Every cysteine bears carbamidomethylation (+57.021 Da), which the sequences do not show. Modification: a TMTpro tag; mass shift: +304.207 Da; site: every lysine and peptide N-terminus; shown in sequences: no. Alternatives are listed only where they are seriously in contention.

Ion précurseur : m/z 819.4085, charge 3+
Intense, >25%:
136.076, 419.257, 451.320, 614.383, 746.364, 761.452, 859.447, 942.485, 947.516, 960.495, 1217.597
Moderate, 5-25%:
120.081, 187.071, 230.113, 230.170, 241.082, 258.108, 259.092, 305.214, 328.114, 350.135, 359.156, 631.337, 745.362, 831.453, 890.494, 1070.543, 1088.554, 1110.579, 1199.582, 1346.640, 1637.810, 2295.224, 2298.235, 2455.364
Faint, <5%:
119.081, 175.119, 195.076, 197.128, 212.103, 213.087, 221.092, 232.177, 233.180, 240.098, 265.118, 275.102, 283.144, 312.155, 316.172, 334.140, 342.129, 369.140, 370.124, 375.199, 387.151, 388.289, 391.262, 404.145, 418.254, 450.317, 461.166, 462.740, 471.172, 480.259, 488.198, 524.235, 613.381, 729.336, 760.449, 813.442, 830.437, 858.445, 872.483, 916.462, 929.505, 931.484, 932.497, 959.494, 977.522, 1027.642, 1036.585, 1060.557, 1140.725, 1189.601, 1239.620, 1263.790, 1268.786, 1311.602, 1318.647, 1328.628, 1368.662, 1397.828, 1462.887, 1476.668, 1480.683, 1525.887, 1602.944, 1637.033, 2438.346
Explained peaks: Imm-F = 120.081, Imm-Y = 136.076, int GE = 187.071, int TQ-H2O = 212.103, int PD = 213.087, int YG = 221.092, int TQ = 230.113, int QE-H2O = 240.098, int EE-H2O = 241.082, int QE = 258.108, int EE = 259.092, whole tag = 305.214, int PDD = 328.114, int GEF = 334.140, int EYG = 350.135, int TQE = 359.156, int QEE-H2O = 369.140, int QEE = 387.151, a1 = 391.262, b1 = 419.257, y1 = 451.320, int TQEE = 488.198, y2 = 614.383, b3 = 631.337, b4-NH3 = 729.336, b4 = 746.364, y3 = 761.452, a5 = 831.453, b5 = 859.447, y4-H2O = 872.483, y4 = 890.494, y5-H2O = 929.505, a6 = 932.497, b6-H2O = 942.485, y5 = 947.516, b6 = 960.495, a7 = 1060.557, b7-H2O = 1070.543, b7 = 1088.554, y6 = 1110.579, a8 = 1189.601, b8-H2O = 1199.582, b8 = 1217.597, y7 = 1239.620, a9 = 1318.647, b9-H2O = 1328.628, b9 = 1346.640, y8 = 1368.662
Matches: {"NPDDITQEEYGEFYK": "secure"}
Modifications: only the fixed ones
Formula: C98[13C]14H164N20[15N]4O37
Monoisotopic mass: 2455.2040 Da
Share of listed intensity explained: 83%
Precursor neutral mass: 2455.204 Da
Order not shown by the fragments: P2-D3

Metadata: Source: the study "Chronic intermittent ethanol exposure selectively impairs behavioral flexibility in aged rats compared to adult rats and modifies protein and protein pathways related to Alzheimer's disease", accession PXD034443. The sample originates from Rattus norvegicus. Proteolysis: trypsin. Instrument = Q Exactive HF.